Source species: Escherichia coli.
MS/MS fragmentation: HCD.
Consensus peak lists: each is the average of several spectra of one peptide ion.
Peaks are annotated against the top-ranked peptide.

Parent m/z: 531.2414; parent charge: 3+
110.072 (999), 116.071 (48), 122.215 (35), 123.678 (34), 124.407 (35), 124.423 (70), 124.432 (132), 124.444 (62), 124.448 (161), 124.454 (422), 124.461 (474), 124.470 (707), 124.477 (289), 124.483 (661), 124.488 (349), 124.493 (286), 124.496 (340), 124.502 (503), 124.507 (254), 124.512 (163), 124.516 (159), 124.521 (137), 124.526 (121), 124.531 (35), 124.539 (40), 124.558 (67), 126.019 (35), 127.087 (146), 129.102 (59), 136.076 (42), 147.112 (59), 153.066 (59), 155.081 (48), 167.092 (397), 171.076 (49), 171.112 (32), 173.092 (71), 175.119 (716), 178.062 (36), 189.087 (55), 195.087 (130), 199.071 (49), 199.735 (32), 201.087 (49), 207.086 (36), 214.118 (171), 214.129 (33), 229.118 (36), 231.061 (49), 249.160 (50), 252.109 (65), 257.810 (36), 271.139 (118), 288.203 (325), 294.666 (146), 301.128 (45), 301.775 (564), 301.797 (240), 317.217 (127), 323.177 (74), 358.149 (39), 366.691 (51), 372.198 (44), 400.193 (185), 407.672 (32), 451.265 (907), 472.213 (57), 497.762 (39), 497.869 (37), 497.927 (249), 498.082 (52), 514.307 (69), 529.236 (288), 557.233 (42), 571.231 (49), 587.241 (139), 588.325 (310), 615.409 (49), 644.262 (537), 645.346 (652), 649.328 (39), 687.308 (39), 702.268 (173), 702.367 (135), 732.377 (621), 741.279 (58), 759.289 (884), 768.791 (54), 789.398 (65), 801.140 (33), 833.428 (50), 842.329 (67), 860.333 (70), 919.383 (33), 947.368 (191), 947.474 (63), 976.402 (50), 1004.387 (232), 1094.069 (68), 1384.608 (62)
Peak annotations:
110.072 Imm-H
451.265 y3
759.289 b6
175.119 y1
645.346 y5
732.377 y6
644.262 b5
167.092 internal-GH-CO
288.203 y2
588.325 y4
529.236 b4
1004.387 b9
947.368 b8
400.193 b3
294.666 y4^2+
195.087 internal-GH
323.177 y5^2+
860.333 b7
842.329 b7-H2O
741.279 b6-H2O
189.087 internal-TS
366.691 y6^2+
833.428 y7
976.402 a9
231.061 internal-DD
571.231 b10^2+
171.076 internal-TS-H2O
301.128 internal-HY
372.198 a3
136.076 Imm-Y
358.149 internal-GHY
919.383 a8
214.129 b2
Match: RGE[Carbamidomethyl]EDDTSGHYLR [0.60]; [Carbamidomethyl]-RGEEDDTSGHYLR [0.25]
Protein match: Molybdenum cofactor biosynthesis protein B (moaB, P0AEZ9) | Location: 22-34 | Protein's organism: Escherichia coli